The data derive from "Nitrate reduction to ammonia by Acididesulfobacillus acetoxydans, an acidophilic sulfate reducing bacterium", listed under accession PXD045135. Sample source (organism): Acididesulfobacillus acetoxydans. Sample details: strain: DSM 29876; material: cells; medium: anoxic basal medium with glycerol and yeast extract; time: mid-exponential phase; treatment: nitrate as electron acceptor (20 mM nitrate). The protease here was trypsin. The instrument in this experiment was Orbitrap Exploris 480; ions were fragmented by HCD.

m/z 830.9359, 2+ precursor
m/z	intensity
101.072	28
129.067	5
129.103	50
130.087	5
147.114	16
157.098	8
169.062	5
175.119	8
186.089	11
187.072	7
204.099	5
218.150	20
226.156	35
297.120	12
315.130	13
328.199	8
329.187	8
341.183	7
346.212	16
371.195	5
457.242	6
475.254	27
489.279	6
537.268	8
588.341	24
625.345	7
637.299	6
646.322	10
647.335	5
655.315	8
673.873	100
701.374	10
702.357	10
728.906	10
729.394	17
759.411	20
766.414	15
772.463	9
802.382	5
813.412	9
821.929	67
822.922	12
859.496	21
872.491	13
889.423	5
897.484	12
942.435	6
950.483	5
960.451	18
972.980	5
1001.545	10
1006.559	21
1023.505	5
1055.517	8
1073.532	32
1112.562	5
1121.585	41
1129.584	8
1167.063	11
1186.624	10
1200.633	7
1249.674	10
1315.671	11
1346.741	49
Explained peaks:
y1 +K: 147.11
y2 +A: 218.15
y3 +Q: 346.21
y4 +E: 475.25
y5 +I: 588.34
y7 +AI: 772.46
y8 +S: 859.50
y9 +F: 1006.56
y10 +D: 1121.59
y11 +K: 1249.67
y11++: 625.35
y12 +P: 1346.74
y12++: 673.87
y14++ +GQ: 766.41
b2 +EG: 187.07
b3 +Q: 315.13
b6 +PKD: 655.32
b7 +F: 802.38
b8 +S: 889.42
b9 +A: 960.45
b10 +I: 1073.53
b10++: 537.27
b11 +I: 1186.62
b12 +E: 1315.67
y1-H2O: 129.10
y1-NH3: 130.09
y3-H2O: 328.20
y3-NH3: 329.19
y4-H2O: 457.24
y13-H2O++: 728.91
y13-NH3++: 729.39
b2-H2O: 169.06
b3-H2O: 297.12
b6-H2O: 637.30
b9-H2O: 942.44
b10-H2O: 1055.52
p-H2O++: 821.93
internal GQ: 186.09
internal PK: 226.16
internal PKD: 341.18
internal IEQ: 371.20
internal PKDFSA: 646.32
Imm-Q: 101.07
Best candidate: EGQPKDFSAIIEQAK 99%
PTMs: none
Elemental formula: C73H117N19O25
Calculated monoisotopic mass: 1659.8468 Da
Mass error: +6.3 ppm
Share of listed intensity explained: 82%
Cleavages seen: 14 of 14
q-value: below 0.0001
Protein: Hydroxylamine reductase (hcp, A0A8S0W699)
Residues: 342-356
Precursor neutral mass: 1659.857 Da